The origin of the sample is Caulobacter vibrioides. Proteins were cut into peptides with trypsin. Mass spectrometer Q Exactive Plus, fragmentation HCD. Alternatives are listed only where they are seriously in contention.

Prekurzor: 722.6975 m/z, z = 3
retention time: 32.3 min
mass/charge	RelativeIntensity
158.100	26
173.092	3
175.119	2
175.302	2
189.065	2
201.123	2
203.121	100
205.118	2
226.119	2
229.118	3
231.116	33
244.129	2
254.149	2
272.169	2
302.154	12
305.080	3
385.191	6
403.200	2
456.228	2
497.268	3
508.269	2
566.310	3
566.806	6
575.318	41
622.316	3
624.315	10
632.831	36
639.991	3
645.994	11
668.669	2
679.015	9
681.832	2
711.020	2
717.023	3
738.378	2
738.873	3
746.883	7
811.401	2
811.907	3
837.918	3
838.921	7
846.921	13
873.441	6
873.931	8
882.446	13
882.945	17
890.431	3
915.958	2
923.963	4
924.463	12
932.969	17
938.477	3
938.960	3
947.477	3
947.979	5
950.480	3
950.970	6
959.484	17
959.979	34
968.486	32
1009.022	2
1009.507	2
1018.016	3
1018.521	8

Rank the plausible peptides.
  MVATAAEIDDRPSAFRYPR (firm)

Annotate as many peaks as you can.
{"a2": 203.121, "y9++": 575.318, "y10++": 632.831, "y17-NH3++": 959.979, "b2": 231.116, "y17++": 968.486, "y17-H2O++": 959.484, "y16++": 932.969, "y15++ iso1": 882.945, "y14++": 846.921, "y15++": 882.446, "b3": 302.154, "y16-NH3++": 924.463, "y17+++": 645.994, "y10-NH3++": 624.315, "y18+++": 679.015, "y15-NH3++": 873.931, "y12++": 746.883, "y9-NH3++": 566.806, "b4-H2O": 385.191, "y15-H2O++": 873.441, "y16-H2O++": 923.963, "y16+++": 622.316, "y9-H2O++": 566.310, "y14-H2O++": 837.918, "y8++": 497.268, "y13++ iso1": 811.907, "y12-NH3++ iso1": 738.873, "y18++": 1018.016, "int. ID": 229.118, "int. AT": 173.092, "prec-NH3+++": 717.023, "b17-H2O++": 938.960, "y13++": 811.401, "y18-NH3++": 1009.507, "int. ATA-H2O": 226.119, "y18-H2O++": 1009.022, "y12-NH3++": 738.378, "int. ID-CO": 201.123, "y2": 272.169, "int. ATA": 244.129, "y11-NH3++": 681.832, "b5-H2O": 456.228, "y1": 175.119, "b4": 403.200}